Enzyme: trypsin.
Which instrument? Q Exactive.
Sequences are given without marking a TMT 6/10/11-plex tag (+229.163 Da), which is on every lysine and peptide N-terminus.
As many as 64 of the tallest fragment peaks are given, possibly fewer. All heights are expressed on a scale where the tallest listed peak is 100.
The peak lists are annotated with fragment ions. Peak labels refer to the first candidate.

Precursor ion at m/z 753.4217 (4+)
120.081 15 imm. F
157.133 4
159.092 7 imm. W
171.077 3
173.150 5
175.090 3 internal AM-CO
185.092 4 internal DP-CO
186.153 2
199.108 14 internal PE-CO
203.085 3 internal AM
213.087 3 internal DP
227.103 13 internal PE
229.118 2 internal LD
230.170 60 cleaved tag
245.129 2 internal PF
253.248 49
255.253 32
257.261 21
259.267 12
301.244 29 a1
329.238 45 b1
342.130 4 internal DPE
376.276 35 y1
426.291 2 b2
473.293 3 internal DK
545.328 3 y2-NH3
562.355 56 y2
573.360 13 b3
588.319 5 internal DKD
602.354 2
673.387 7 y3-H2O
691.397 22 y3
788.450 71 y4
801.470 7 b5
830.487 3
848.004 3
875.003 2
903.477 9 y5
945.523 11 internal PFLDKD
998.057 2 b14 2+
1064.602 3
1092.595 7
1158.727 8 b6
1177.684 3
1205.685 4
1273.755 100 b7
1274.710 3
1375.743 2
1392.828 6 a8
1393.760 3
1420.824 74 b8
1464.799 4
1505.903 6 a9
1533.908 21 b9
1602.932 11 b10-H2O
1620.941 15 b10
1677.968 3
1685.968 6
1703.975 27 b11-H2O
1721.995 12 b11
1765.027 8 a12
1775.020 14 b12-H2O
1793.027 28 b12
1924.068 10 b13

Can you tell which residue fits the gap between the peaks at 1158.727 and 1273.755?
Peak-to-peak difference 115.028; matches aspartate (D), residue mass 115.027.

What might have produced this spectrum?
VPFLDKDFISTAMAIDPEWK [firm, 99%]

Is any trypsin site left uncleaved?
Yes; the enzyme missed 1, after K6.

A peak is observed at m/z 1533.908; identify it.
Ion b9 is the peak at m/z 1533.908: the first 9 residues (VPFLDKDFI), charge 1+.

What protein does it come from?
Asparagine synthetase [glutamine-hydrolyzing] (KIW84_052709, A0A9D5ACB3, Pisum sativum), residues 396 to 415.

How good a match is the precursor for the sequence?
Calculation gives m/z 753.4196, hence an error of +2.8 ppm.